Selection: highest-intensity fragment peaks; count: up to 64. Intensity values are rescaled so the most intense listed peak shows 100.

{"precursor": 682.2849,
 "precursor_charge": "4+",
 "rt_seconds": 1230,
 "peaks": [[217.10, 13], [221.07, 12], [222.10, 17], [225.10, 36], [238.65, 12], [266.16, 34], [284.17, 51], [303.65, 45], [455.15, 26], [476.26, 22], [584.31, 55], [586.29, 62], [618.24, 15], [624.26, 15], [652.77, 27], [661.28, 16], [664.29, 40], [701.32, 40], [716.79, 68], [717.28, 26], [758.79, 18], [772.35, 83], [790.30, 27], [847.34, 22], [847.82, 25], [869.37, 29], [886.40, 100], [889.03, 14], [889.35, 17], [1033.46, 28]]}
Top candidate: HSDDNGQNHLEGQM[Oxidation]NFNADSSQHK - 0.99
Molecular formula: C108H160N38O44S; Precursor mass error: -2.4 ppm; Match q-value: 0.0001; Protein: Glycoprotein-N-acetylgalactosamine 3-beta-galactosyltransferase 1 (C1GALT1, Q9NS00); Stretches of unproven order: H1-S2, N5-E11, S20-Q22, H23-K24
Peak assignments:
ion	m/z
y2+	284.17
y5+	586.29
y6+	701.32
y7+	772.35
y8+	886.40
y9+	1033.46
b2+	225.10
b4+	455.15
b11++	624.26
b12++	652.77
b13++	716.79
b14++	790.30
b15++	847.34
y2-H2O+	266.16
y8-NH3+	869.37

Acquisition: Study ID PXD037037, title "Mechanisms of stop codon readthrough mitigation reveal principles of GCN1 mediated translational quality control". Species in the dataset: Caenorhabditis elegans and Homo sapiens. Digestion of the proteins employed trypsin. The fragmentation method was HCD, and the measurements were made on Q Exactive HF.